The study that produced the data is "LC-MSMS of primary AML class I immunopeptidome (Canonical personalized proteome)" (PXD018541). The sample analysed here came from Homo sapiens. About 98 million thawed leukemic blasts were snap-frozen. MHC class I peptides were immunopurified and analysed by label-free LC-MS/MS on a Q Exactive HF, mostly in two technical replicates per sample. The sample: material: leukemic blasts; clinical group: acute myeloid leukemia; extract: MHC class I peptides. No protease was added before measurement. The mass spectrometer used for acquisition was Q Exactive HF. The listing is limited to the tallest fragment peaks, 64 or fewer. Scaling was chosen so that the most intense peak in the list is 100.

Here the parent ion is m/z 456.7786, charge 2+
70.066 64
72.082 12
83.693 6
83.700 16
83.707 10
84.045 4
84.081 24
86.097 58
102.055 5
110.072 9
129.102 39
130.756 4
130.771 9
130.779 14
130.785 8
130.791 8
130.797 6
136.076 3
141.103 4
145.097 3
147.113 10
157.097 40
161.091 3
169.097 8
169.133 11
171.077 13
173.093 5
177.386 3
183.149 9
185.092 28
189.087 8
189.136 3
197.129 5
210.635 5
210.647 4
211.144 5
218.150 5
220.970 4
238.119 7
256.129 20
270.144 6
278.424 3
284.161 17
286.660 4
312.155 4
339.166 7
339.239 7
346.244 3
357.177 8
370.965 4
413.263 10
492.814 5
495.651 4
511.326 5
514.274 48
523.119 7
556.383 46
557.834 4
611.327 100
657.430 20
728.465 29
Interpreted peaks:
ion	m/z
y1 +K	147.113
y2 +A	218.150
y3 +K	346.244
y5 +PL	556.383
y6 +T	657.430
y7 +A	728.465
y8++ +P	413.263
b2 +SP	185.092
b3 +A	256.129
b4 +T	357.177
y1-H2O	129.102
b3-H2O	238.119
b4-H2O	339.166
a2	157.097
internal PA-CO	141.103
internal AT-CO	145.097
internal PA	169.097
internal AT	173.093
internal PL-CO	183.149
internal PL	211.144
internal PAT	270.144
internal PLK	339.239
imm(P)	70.066
imm(K-NH3)	84.081
imm(L/I)	86.097
Leading candidate: SPATPLKAK [very high]
Modifications: none
Monoisotopic mass: 911.5440 Da
Mass error: -1.5 ppm
Backbone bonds with an ion: 7 of 8
Protein's organism: Homo sapiens
Measured neutral mass: 911.543 Da